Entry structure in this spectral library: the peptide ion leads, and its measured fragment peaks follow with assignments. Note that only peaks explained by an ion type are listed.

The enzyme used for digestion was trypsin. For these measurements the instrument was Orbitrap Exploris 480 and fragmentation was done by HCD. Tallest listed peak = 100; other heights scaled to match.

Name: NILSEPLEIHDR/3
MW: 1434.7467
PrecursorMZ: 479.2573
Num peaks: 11
102.055 13 imm(E)
110.071 16 imm(H)
175.120 25 y1
200.139 100 a2
228.134 21 b2
427.204 12 y3
440.237 30 y7^2
495.750 6 y8-H2O^2
540.287 12 y4
669.327 19 y5
879.467 49 y7
Confidence in the match: 99%